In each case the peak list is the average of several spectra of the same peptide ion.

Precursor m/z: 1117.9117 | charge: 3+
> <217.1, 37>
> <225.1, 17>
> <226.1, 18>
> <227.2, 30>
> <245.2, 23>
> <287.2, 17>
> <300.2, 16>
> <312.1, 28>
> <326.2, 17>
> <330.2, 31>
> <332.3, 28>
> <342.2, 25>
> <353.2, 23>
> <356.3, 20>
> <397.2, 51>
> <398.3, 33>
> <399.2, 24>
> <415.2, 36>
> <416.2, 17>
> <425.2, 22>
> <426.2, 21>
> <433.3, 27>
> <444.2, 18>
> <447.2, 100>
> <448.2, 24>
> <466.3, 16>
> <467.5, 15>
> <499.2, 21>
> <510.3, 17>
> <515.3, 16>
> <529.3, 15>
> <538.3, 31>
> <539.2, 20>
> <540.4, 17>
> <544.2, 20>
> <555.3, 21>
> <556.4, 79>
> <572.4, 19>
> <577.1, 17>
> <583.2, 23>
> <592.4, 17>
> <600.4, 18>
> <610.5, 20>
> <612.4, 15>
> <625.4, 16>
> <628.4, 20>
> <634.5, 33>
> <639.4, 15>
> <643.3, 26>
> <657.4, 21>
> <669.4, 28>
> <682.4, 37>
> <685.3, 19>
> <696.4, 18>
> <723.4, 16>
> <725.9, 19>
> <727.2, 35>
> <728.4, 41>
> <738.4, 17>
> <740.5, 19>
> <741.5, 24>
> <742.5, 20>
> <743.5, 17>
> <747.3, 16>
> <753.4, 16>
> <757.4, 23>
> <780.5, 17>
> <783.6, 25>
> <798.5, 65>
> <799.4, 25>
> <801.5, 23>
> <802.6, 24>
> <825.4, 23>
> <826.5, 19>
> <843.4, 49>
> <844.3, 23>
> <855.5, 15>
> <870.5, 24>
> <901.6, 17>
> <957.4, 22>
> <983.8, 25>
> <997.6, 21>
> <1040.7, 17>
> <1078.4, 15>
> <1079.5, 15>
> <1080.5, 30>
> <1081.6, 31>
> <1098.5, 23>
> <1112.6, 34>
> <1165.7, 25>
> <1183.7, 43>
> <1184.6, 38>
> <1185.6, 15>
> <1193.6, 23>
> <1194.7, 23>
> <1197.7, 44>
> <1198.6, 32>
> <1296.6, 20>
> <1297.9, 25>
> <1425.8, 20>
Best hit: IIDTLIEAGADALELGIPFSDPLADGPTIQNAT (good, 90%)
Calculated mass: 3350.7133 Da
From protein: Tryptophan synthase alpha chain (trpA, P0A877)
Protein positions: 36-68
Protein's organism: Escherichia coli
Order not fixed by the main ion series: T4-L5, E7-A10, L13-E14, L15-D21, P22-D25, G26-I29, Q30-T33
Ion assignments: 227.2 -> b_2; 342.2 -> b_3; 415.2 -> y_4-H2O or a_4; 425.2 -> b_4-H2O; 433.3 -> y_4; 529.3 -> y_5-NH3; 556.4 -> b_5; 669.4 -> b_6; 798.5 -> b_7 or b_16++; 801.5 -> y_8; 997.6 -> b_10; 1112.6 -> b_11; 1165.7 -> b_12-H2O; 1183.7 -> b_12; 1184.6 -> b_12 iso1; 1197.7 -> y_12; 1198.6 -> y_12 iso1; 1425.8 -> b_14

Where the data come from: The sample analysed here came from Escherichia coli. Dissociation method: HCD. Fragments were measured at unit resolution, so match them within 0.5 m/z.